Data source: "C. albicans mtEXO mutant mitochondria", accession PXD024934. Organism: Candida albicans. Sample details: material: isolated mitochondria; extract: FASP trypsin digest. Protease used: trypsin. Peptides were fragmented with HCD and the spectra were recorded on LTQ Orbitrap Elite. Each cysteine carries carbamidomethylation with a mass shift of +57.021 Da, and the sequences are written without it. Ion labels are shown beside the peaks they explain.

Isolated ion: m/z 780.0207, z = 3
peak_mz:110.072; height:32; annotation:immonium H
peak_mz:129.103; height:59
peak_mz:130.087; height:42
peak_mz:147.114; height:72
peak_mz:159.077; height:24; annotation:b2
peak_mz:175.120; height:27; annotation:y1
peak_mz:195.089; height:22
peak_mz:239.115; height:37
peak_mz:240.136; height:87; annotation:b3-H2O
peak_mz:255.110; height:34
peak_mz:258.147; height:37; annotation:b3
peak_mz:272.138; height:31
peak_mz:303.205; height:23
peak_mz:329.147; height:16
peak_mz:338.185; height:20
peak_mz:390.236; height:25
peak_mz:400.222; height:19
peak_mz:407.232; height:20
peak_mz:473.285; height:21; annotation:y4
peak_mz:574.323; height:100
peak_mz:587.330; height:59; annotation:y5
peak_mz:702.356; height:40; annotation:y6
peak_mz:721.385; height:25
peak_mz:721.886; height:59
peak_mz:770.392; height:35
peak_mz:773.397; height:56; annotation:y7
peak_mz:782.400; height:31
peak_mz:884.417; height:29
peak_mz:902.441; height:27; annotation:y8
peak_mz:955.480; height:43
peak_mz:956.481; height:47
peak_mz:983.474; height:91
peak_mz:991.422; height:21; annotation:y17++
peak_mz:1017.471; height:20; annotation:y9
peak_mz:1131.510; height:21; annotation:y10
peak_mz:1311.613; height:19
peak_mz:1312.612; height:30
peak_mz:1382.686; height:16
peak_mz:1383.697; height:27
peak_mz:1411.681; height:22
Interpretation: ASVVSYGHNYENDEADNGQIR - firm, 99%
Modifications: none
Error: +6.2 ppm
Matched intensity: 32%
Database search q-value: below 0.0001
Protein match: Multiple drug resistance-associated protein-like transporter 1 (MLT1, Q5A762)
Taxon: Candida albicans
Order not shown by the fragments: A1-S2, S5-E11, G18-I20
Further peaks fit a co-eluting peptide: DRPNWGTGVPSSGVK/2 at m/z 778.90, with y1 147.114, b2 272.138, y3 303.205, y4 390.236, y6 574.323, b9 983.474, b13 1311.613